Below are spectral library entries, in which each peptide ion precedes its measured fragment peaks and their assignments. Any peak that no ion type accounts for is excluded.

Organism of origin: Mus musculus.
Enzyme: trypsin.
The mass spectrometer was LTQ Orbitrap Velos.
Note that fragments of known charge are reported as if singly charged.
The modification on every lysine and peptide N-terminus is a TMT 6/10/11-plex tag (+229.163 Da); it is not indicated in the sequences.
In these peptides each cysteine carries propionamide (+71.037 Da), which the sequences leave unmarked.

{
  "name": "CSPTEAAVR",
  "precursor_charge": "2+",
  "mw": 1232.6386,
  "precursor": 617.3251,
  "mz": [102.055, 112.088, 158.092, 175.119, 230.171, 257.160, 274.185, 328.153, 376.223, 404.217, 416.262, 463.254, 491.250, 689.351, 743.408, 818.393, 830.439, 889.433, 960.473, 1233.645],
  "intensity": [9, 4, 13, 69, 52, 13, 6, 5, 21, 25, 31, 7, 24, 9, 29, 39, 19, 30, 17, 100],
  "ann": ["immonium E", "immonium R-17", "y1-17", "y1", "intact tag", "y2-17", "y2", "PTE internal", "a1", "b1", "y4", "a2", "b2", "b4", "y7", "b5", "y8", "b6", "b7", "p"]
}
Confidence in the match: confident

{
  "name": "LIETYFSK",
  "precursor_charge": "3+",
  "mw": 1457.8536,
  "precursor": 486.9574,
  "mz": [120.080, 136.075, 343.250, 376.275, 456.335, 463.306, 585.378, 592.362, 610.375, 668.419, 686.423, 849.489],
  "intensity": [80, 100, 14, 21, 28, 79, 42, 29, 61, 25, 71, 31],
  "ann": ["immonium F", "immonium Y", "b1", "y1", "b2", "y2", "b3", "y3-18", "y3", "b4-18", "b4", "b5"]
}
Confidence in the match: confident

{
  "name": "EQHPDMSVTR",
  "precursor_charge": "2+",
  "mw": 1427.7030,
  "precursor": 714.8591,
  "mz": [110.072, 158.091, 175.119, 230.170, 259.141, 266.123, 276.165, 331.218, 359.213, 431.163, 459.282, 484.232, 487.273, 518.739, 527.745, 593.310, 596.333, 624.331, 805.388, 836.409, 942.449, 1070.513, 1428.714],
  "intensity": [21, 8, 57, 54, 18, 8, 11, 26, 57, 8, 15, 13, 86, 30, 21, 89, 43, 75, 91, 49, 28, 23, 100],
  "ann": ["immonium H", "y1-17", "y1", "intact tag", "y2-17", "QH internal", "y2", "a1", "b1", "PDMS internal", "a2", "b6^2", "b2", "b7-18^2", "b7^2", "y5", "a3", "b3", "y7", "b5", "y8", "y9", "p"]
}
Confidence in the match: confident